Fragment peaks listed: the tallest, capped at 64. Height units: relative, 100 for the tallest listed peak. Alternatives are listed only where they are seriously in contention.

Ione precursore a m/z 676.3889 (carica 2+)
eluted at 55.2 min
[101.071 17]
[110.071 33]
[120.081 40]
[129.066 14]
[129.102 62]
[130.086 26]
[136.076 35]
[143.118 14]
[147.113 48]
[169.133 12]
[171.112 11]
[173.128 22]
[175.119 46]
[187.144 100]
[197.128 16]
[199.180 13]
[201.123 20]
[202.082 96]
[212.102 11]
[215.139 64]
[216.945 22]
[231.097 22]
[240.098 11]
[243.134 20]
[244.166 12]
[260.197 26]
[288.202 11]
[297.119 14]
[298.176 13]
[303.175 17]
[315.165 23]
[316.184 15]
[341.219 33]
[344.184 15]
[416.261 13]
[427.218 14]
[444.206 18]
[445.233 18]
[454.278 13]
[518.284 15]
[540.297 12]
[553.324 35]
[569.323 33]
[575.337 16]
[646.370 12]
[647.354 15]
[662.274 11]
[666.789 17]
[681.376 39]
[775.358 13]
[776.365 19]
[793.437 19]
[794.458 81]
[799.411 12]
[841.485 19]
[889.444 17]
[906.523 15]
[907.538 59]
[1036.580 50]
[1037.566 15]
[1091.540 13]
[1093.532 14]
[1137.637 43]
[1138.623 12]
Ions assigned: {"175.119": "y1+", "288.202": "y2+", "416.261": "y3+", "553.324": "y4+", "681.376": "y5+", "794.458": "y6+", "907.538": "y7+", "454.278": "y7++", "1036.580": "y8+", "1137.637": "y9+", "569.323": "y9++", "215.139": "b2+", "316.184": "b3+", "445.233": "b4+", "197.128": "b2-H2O+", "298.176": "b3-H2O+", "427.218": "b4-H2O+", "540.297": "b5-H2O+", "187.144": "a2+", "231.097": "internal TE", "243.134": "internal EI", "344.184": "internal LTE", "101.071": "imm. Q", "110.071": "imm. H"}
Suggested sequence: TLTEILQHQIR
Estimated probability: 99%
Monoisotopic mass: 1350.7619 Da | Error: +1.0 ppm | Matched intensity: 48% | Bond coverage: 9 of 10 | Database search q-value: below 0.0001 | Precursor neutral mass: 1350.763 Da

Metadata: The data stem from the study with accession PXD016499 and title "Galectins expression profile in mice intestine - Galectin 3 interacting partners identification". In terms of species, the sample is from Mus musculus. Sample conditions: strain: C57BL/6; material: jejunum enterocytes. Digestion was done with trypsin. Precursor fragmentation: HCD.